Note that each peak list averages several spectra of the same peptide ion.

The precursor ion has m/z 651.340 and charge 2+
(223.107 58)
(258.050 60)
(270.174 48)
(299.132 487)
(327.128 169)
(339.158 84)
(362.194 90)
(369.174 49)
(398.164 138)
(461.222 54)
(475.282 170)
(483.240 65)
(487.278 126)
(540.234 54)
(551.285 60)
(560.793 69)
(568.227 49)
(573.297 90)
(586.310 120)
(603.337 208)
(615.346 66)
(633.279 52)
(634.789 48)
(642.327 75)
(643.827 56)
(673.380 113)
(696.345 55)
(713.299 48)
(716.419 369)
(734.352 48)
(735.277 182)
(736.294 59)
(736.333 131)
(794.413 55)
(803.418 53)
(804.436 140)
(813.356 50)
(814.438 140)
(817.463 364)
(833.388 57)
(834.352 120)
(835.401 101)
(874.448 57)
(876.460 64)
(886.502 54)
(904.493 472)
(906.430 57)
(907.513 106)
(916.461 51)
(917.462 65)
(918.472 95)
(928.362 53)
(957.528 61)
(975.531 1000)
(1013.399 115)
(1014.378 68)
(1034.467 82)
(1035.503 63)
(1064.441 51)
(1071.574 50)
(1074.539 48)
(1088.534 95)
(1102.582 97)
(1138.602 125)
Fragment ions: 362.194 -> y4; 475.282 -> y5; 603.337 -> y6; 716.419 -> y7; 817.463 -> y8; 904.493 -> y9; 975.531 -> y10; 1138.602 -> y11; 327.128 -> b2; 398.164 -> b3; 586.310 -> y6-NH3; 957.528 -> y10-H2O; 560.793 -> y11-H2O++; 568.227 -> b5-H2O; 299.132 -> a2; 642.327 -> precursor-H2O++
Sequence: YYASTIQLTGGK
Confidence in the match: 99%
Other possibilities: nothing close
Modified residues: none
Formula: C59H92N14O19
Theoretical neutral mass: 1300.6663 Da
Explained intensity: 52%
Bond coverage: 8 of 11

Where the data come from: The analysed material came from Zea mays. Fragmentation was done with CID.